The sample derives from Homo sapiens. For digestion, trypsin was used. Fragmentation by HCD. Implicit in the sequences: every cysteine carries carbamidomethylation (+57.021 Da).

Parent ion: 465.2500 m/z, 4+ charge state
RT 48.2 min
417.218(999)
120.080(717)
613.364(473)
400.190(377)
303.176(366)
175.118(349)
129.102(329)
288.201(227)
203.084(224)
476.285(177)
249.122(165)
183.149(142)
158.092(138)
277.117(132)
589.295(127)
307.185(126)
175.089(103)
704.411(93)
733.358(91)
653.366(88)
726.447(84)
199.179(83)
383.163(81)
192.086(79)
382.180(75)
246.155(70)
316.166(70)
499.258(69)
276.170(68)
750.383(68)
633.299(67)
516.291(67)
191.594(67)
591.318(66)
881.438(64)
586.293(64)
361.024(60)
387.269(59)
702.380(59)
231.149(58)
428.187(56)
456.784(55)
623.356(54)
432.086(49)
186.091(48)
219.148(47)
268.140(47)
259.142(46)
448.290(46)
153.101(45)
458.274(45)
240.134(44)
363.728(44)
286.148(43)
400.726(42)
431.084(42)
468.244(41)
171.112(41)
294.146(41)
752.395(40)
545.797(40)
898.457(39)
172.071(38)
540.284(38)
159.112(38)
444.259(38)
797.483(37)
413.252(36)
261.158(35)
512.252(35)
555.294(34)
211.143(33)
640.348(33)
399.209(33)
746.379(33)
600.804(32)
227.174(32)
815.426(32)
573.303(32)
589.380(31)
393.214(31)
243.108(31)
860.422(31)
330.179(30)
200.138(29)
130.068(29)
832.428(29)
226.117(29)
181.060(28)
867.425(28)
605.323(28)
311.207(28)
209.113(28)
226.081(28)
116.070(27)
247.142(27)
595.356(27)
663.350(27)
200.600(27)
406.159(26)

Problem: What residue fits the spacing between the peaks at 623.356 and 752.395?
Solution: The gap equals 129.039 and corresponds to glutamate (E), which has a residue mass of 129.043.

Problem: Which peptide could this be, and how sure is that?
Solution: KFSIFEEKVFSVNGAR
Confidence: confident, 99%

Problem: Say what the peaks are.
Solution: 120.080: immonium F | 158.092: y1-NH3 | 172.071: internal NG | 175.118: y1 | 200.600: y4-NH3²⁺ | 209.113: y4²⁺ | 219.148: internal VF-CO | 243.108: internal NGA | 246.155: y2 | 247.142: internal VF | 249.122: internal FE-CO | 259.142: b2-NH3 | 261.158: internal IF | 276.170: b2 | 277.117: internal FE | 286.148: y3-NH3 | 303.176: y3 | 399.209: y4-H2O | 400.190: y4-NH3 | 406.159: internal FEE | 417.218: y4 | 448.290: a4 | 458.274: b4-H2O | 476.285: b4 | 499.258: y5-NH3 | 516.291: y5 | 545.797: b9-H2O²⁺ | 586.293: y6-NH3 | 595.356: a5 | 623.356: b5 | 733.358: y7-NH3 | 750.383: y7 | 752.395: b6 | 832.428: y8-NH3 | 881.438: b7